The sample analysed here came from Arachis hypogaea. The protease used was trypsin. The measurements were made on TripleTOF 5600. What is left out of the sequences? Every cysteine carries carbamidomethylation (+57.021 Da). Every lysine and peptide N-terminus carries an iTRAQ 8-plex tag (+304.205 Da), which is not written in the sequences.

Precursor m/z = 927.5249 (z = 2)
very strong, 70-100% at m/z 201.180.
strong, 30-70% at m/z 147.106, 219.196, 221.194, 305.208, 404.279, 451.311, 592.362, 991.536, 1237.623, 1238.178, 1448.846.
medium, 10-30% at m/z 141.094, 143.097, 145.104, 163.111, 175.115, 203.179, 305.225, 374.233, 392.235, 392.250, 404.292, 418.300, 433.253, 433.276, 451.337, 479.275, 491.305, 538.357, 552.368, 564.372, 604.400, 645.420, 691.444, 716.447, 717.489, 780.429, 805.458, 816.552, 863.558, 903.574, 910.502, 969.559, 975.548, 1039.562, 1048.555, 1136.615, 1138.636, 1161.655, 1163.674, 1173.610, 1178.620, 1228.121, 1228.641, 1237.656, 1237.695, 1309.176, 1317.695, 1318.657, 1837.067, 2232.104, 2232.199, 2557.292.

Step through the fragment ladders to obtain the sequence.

Charge 2+ and m/z 927.5249 put the neutral mass of the precursor at 1853.035 Da.

Reading the y ions from the C-terminus, with water plus a proton (19.018) as the start:
y1 451.311: +432.293 = K(+304.21)
y ion 863.558: +412.247 = an open gap
y ion 1163.674: +300.116 = a gap, perhaps H + Y, or N + W
Last y ion to whole peptide (MH+): 690.37 = an open gap

b series, reading in from the N-terminus, initial value a proton (1.007):
b1 392.250: +391.243 = S with the terminal +304.21
b2 479.275: +87.025 = S
b3 592.362: +113.087 = L/I
b5 805.458: +213.096 = a gap, perhaps N + V
b ion 991.536: +186.078 = a gap, perhaps W, or A + D, or E + G
b ion 1048.555: +57.019 = G
b ion 1161.655: +113.100 = L/I
Step from the final b ion to the whole peptide (MH+ - H2O): 674.38 = an open gap

Joining the ladders at b 592.362 and y 1163.674: 99.01 = V
Joining the ladders at b 805.458 and y 1163.674: 114.08 = N
Joining the ladders at b 1161.655 and y 451.311: 242.08 = a gap, perhaps N + Q

The steps fix SSLVN(186.078 Da)GL(242.08 Da)K, where a mass stands for residues that they leave open. Mass does not tell L from I, so L stands for either.

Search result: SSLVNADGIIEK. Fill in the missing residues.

186.078 = AD (calculated 186.064)
242.08 = IE (calculated 242.127)
The whole peptide comes to 1853.072 Da, against 1853.035 measured.

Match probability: 0.99
Ion assignments:
- b1, 392.25
- y1, 451.31
- b2, 479.28
- a3, 564.37
- b3, 592.36
- b5, 805.46
- y5, 863.56
- b7, 991.54
- b8, 1048.56
- b9, 1161.66
- y8, 1163.67